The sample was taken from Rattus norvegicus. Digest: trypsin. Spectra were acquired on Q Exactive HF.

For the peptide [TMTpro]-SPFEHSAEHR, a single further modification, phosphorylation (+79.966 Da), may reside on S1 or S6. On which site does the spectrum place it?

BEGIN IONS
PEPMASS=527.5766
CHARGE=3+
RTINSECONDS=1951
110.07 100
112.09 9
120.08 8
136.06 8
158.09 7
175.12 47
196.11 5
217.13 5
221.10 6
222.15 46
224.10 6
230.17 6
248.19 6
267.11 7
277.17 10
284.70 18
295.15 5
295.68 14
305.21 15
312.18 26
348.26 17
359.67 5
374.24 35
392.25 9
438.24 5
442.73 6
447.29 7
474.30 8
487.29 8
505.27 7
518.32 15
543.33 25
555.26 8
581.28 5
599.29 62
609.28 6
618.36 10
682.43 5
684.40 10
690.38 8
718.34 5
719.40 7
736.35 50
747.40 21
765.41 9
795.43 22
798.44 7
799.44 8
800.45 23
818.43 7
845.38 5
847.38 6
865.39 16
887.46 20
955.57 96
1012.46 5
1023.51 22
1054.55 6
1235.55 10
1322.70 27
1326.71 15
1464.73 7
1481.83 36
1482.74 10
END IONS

site: S1 | peptide: [TMTpro]-S[Phospho]PFEHSAEHR. y5 at 599.29, y6 at 736.35 and y7 at 865.39 can be matched with the modification on S1, but not with it on S6.

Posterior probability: 99%
Identified fragments:
- H immonium, 110.07
- R-NH3 immonium, 112.09
- F immonium, 120.08
- y1-NH3, 158.09
- y1, 175.12
- y2-NH3, 295.15
- cleaved tag, 305.21
- y2, 312.18
- y6-H2O++, 359.67
- b5-H3PO4++, 442.73
- y9++, 555.26
- y5-H2O, 581.28
- y5, 599.29
- b3-H3PO4, 618.36
- y6-H2O, 718.34
- y6, 736.35
- b4-H3PO4, 747.40
- b4, 845.38
- y7-H2O, 847.38
- y7, 865.39
- y8, 1012.46